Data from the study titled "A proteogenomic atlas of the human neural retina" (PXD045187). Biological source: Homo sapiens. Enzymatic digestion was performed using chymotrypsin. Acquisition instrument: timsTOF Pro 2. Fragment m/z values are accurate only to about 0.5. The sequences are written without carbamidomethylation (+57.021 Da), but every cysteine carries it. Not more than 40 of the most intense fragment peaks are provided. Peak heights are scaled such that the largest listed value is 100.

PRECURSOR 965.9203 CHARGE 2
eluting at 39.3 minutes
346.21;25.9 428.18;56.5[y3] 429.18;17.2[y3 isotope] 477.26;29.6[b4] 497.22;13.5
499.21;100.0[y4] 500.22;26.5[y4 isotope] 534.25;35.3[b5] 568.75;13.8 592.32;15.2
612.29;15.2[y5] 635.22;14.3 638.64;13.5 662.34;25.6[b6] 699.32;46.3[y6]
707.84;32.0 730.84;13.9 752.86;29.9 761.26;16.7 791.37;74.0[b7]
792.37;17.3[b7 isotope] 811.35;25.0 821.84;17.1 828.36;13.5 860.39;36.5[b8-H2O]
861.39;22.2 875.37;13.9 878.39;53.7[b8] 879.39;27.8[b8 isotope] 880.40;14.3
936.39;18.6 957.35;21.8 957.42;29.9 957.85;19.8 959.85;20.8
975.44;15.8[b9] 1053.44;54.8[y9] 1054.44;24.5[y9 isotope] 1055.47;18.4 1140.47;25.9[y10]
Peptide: SIEFGQESPEQSLAM(+15.99)DF, near certain
Modifications: oxidation on M15
Calculated mass: 1929.8302 Da
Intensity explained: 62%
Taxon: Homo sapiens
Precursor neutral mass: 1929.826 Da
Peptide ends: one end was not made by the enzyme